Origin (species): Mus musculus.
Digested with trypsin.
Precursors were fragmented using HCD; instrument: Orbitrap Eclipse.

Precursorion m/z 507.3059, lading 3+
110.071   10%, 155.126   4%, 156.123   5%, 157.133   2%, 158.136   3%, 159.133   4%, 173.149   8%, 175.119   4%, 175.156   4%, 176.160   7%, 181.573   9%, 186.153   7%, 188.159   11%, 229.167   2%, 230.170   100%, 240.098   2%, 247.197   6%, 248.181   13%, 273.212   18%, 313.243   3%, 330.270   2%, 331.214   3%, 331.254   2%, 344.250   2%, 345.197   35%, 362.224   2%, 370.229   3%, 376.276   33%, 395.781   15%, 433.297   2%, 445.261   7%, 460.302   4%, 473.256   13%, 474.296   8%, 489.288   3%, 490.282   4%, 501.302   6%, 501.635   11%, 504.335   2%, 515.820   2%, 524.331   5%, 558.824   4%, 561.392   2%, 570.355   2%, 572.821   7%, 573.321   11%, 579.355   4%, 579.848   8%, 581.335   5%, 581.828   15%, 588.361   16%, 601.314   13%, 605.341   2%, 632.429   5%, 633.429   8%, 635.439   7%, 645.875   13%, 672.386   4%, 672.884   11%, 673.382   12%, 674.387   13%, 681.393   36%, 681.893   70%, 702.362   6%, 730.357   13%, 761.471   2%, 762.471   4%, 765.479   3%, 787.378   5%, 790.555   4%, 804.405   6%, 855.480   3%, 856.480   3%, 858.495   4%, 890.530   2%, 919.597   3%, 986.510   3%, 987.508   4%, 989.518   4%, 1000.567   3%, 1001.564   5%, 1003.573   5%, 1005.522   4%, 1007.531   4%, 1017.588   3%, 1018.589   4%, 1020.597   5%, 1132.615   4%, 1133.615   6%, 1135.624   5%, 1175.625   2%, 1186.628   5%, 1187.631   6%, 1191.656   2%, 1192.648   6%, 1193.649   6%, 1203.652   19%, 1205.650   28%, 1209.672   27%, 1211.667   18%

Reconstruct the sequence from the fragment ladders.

Neutral precursor mass: 1518.896 Da, from m/z 507.3059 at charge 3+.

Reading the y ions from the C-terminus, with water plus a proton (19.018) as the start:
y1 376.276: +357.258 = K(+229.16)
y3 790.555: +414.279 = a gap, perhaps G + K(+229.16)
y4 919.597: +129.042 = E
Difference between MH+ and the last y ion: 600.31 = a stretch that the mass alone does not identify

b ions in order from the N-terminus, measured from a proton (1.007):
b1 345.197: +344.190 = D with the terminal +229.16
b2 473.256: +128.059 = Q
b3 601.314: +128.058 = Q
b4 730.357: +129.043 = E
b5 787.378: +57.021 = G
Step from the final b ion to the whole peptide (MH+ - H2O): 714.51 = possibly K(+229.16) + K(+229.16)

Given the precursor mass, the b ion at 787.378 and the y ion at 376.276 break bonds that are 357.26 apart: K(+229.16)

The peptide comes out as (tmt)-DQQEGK(tmt)K(tmt), calculated mass 1518.897 Da.

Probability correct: 99%
Interpreted peaks: tag ion 230.170; b1 345.197; y1 376.276; y3 2+ 395.781; a2 445.261; y4 2+ 460.302; b2 473.256; prec-H2O 3+ 501.302; prec-NH3 3+ 501.635; y5-NH3 2+ 515.820; y5 2+ 524.331; b6 2+ 572.821; a3 573.321; y6-H2O 2+ 579.355; y6-NH3 2+ 579.848; y6 2+ 588.361; b3 601.314; internal QEGK(tmt) 672.386; a4 702.362; b4 730.357; b5 787.378; y3 790.555; y4 919.597